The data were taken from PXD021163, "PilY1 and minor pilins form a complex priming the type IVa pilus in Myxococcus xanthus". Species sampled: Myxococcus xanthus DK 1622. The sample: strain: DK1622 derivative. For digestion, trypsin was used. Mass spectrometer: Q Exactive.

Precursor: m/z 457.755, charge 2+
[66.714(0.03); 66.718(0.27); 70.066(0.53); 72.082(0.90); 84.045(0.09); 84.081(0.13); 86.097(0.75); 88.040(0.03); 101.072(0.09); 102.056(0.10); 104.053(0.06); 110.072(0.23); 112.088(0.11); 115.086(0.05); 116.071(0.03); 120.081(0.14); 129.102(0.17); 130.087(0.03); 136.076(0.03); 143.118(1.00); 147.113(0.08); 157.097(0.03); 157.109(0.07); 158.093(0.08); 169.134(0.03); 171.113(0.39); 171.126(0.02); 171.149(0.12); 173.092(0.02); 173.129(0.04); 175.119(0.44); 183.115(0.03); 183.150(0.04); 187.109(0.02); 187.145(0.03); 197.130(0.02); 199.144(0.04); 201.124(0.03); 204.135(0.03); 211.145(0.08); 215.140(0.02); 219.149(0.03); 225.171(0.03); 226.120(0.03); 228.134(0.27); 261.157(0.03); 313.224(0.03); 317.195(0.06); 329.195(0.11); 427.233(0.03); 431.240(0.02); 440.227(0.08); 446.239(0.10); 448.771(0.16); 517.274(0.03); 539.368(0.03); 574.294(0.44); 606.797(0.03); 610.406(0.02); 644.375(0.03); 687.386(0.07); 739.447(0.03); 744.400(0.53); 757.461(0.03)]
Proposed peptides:
* AVGLGAEAAR (prob. 99%)
PTMs: none; Monoisotopic mass: 913.4981 Da; Share of listed intensity explained: 64%; Cleavages seen: 7 of 9; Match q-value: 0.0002; Protein: ABC transporter, permease protein (MXAN_5713, Q1D0H2); Neutral mass: 913.495 Da; Residues the ladder does not order: A1-V2
Annotation:
ion	m/z
immonium V	72.082
immonium E-H2O	84.045
immonium L/I	86.097
immonium E	102.056
immonium R-NH3	112.088
int(VG-CO)	129.102
a2	143.118
int(VG)	157.097
y1-H2O	157.109
y1-NH3	158.093
b2	171.113
y1	175.119
b3	228.134
y3	317.195
y4	446.239
y5	517.274
y6	574.294
y8	744.400